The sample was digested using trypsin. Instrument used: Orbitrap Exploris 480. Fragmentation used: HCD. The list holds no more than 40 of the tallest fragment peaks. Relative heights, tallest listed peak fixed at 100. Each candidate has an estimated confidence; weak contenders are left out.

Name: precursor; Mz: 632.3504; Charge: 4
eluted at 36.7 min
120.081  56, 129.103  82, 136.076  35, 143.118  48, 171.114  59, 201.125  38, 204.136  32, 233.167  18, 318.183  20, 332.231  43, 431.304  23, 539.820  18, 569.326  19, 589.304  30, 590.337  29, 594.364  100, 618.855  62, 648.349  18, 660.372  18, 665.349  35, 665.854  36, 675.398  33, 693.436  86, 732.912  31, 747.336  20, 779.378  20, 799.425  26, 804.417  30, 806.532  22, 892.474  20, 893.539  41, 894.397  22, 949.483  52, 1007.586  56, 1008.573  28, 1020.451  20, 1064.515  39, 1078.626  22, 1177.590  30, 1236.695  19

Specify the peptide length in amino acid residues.
24 residues.

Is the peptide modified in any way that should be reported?
Negative.

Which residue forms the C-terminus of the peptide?
K (lysine).

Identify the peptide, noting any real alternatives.
IGLFSKDMGIDLGTANSLVYVKGK (0.98)

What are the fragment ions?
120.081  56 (immonium F), 129.103  82 (y1-H2O), 136.076  35 (immonium Y), 143.118  48 (a2), 171.114  59 (b2), 201.125  38 (internal SL), 204.136  32 (y2), 233.167  18 (n/a), 318.183  20 (internal GLF), 332.231  43 (y3), 431.304  23 (y4), 539.820  18 (y10++), 569.326  19 (n/a), 589.304  30 (b11++), 590.337  29 (y11++), 594.364  100 (y5), 618.855  62 (y12++), 648.349  18 (n/a), 660.372  18 (n/a), 665.349  35 (b13-H2O++), 665.854  36 (b13-NH3++), 675.398  33 (y13++), 693.436  86 (y6), 732.912  31 (y14++), 747.336  20 (n/a), 779.378  20 (n/a), 799.425  26 (n/a), 804.417  30 (n/a), 806.532  22 (y7), 892.474  20 (b8), 893.539  41 (y8), 894.397  22 (n/a), 949.483  52 (b9), 1007.586  56 (y9), 1008.573  28 (n/a), 1020.451  20 (n/a), 1064.515  39 (n/a), 1078.626  22 (y10), 1177.590  30 (b11), 1236.695  19 (y12)

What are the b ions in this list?
b2, b8, b9 and b11.

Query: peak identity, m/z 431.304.
The peak at m/z 431.304 is the ion y4, which here means the last 4 residues (VKGK), charge 1+.

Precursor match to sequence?
Using the theoretical m/z of 632.3464, one obtains an error of +6.4 ppm.